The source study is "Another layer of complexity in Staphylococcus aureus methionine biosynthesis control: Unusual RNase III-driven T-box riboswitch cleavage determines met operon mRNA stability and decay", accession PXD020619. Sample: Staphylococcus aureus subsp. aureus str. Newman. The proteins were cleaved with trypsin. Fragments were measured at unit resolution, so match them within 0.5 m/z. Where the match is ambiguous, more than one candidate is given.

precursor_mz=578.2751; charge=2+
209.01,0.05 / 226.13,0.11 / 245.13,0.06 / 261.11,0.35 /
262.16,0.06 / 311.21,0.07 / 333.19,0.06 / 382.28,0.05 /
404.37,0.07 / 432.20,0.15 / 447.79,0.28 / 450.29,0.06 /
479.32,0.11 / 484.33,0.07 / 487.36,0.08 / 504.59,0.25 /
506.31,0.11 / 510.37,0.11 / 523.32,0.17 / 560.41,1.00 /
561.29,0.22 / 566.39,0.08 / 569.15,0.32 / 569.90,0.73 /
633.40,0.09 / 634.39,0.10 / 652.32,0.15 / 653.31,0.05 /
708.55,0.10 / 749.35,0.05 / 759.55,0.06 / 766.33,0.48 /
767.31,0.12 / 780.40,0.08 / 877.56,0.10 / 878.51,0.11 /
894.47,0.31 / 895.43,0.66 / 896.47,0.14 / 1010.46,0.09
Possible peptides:
  FNKNEFDNK (99%)
Precursor mass error: +0.0 ppm; Bonds covered: 6 of 8; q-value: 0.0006; Source protein: tRNA pseudouridine synthase B (truB, A6QGH0); Residues: 261-269; Organism: Staphylococcus aureus; Neutral mass: 1154.536 Da; Stretches of unproven order: F1-N2, N8-K9
Matched peaks: y2 +NK at 261.11 | y4 +FD at 523.32 | y5 +E at 652.32 | y6 +N at 766.33 | y7 +K at 894.47 | y7^2 at 447.79 | b5 at 633.40 | b6 +F at 780.40 | b7 +D at 895.43 | y4-NH3 at 506.31 | y5-H2O at 634.39 | y6-NH3 at 749.35 | b2-NH3 at 245.13 | b4-NH3 at 487.36 | precursor-H2O^2 at 569.15 | y5 iso1 at 653.31 | y6 iso1 at 767.31 | b7 iso1 at 896.47